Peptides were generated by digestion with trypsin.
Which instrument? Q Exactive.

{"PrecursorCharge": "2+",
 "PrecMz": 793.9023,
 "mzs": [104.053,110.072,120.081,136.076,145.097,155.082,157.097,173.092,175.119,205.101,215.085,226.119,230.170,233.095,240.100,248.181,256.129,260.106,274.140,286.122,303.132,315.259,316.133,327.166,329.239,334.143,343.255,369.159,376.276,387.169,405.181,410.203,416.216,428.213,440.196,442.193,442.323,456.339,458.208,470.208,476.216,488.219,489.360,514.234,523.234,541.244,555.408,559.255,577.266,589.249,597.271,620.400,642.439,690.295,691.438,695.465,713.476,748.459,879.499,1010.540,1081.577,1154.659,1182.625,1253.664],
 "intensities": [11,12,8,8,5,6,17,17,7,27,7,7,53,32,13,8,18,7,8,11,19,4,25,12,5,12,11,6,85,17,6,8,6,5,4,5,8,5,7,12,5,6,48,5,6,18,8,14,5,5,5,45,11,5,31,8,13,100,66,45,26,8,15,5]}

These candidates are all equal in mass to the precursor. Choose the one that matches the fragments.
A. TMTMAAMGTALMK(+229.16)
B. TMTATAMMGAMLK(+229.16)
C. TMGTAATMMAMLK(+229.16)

The answer is TMTATAMMGAMLK(+229.16), option B. b and y ions that find a matching peak: 6 for A, 14 for B and 5 for C.

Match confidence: almost certain
Interpreted peaks: M immonium (104.053), internal TA-CO (145.097), internal TA-H2O (155.082), internal TA (173.092), a2 (205.101), b2-H2O (215.085), tag ion (230.170), b2 (233.095), internal TAT-H2O (256.129), internal MGA (260.106), internal TAT (274.140), b3-H2O (316.133), b3 (334.143), y1 (376.276), b4-H2O (387.169), b4 (405.181), b5-H2O (488.219), y2 (489.360), b6-H2O (559.255), b6 (577.266), y3 (620.400), b7-H2O (690.295), y4 (691.438), y5 (748.459), y6 (879.499), y7 (1010.540), y8 (1081.577), y9 (1182.625), y10 (1253.664)